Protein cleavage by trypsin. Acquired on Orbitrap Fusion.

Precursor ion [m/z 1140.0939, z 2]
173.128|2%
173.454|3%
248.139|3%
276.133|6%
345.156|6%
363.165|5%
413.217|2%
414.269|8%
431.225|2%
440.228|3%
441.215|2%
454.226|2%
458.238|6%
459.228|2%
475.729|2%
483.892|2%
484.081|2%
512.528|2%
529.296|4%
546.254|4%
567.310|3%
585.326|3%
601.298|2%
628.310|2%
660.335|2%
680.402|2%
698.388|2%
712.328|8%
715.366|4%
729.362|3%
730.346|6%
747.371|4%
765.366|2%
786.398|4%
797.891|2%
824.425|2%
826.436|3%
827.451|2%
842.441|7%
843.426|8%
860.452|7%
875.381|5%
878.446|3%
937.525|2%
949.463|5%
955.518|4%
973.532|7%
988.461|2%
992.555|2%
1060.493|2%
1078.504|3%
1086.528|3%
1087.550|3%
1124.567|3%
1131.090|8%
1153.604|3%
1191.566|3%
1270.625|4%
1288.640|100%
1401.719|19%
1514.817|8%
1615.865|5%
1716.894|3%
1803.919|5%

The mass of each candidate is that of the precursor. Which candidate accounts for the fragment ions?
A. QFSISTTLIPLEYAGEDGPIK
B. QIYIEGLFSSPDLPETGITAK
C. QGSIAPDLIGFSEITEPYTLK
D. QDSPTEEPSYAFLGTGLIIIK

QFSISTTLIPLEYAGEDGPIK, choice A. Matching the b and y ions to the spectrum gives 17 for A, 0 for B, 0 for C and 0 for D.

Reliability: near certain, 99%
Marked peaks: 248.139 is a2, 276.133 is b2, 345.156 is b3-H2O, 363.165 is b3, 414.269 is y4, 458.238 is b4-H2O, 459.228 is b4-NH3, 529.296 is y5, 546.254 is b5-NH3, 715.366 is y7, 747.371 is b7-H2O, 765.366 is b7, 786.398 is y8, 860.452 is b8-H2O, 878.446 is b8, 949.463 is y9, 973.532 is b9-H2O, 1060.493 is y10-H2O, 1078.504 is y10, 1131.090 is prec-H2O++, 1191.566 is y11, 1270.625 is y12-H2O, 1288.640 is y12, 1401.719 is y13, 1514.817 is y14, 1615.865 is y15, 1716.894 is y16, 1803.919 is y17